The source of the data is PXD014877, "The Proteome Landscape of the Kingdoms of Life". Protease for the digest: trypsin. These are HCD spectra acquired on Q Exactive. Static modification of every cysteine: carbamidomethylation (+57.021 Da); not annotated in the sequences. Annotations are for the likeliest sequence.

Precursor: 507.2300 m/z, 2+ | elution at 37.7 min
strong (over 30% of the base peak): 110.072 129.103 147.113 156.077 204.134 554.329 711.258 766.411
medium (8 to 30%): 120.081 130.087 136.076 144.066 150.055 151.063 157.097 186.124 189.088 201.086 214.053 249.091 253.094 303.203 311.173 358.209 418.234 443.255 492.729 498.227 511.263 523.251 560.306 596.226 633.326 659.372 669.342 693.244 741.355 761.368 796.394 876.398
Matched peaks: 147.113 (y1), 204.134 (y2), 303.203 (y3), 418.234 (y4), 761.368 (y7), 876.398 (y8), 253.094 (b2), 596.226 (b5), 711.258 (b6), 129.103 (y1-H2O), 130.087 (y1-NH3), 186.124 (y2-H2O), 693.244 (b6-H2O), 498.227 (parent-H2O(2+)), 157.097 (int(VG)), 110.072 (imm(H))
Top hit: HN(deam)DLDDVGK (prob. 99%)
Mods: deamidation on N2; Elemental formula: C41H64N12O18; Share of listed intensity explained: 53%; Backbone bonds with an ion: 6 of 8; Observed mass: 1012.445 Da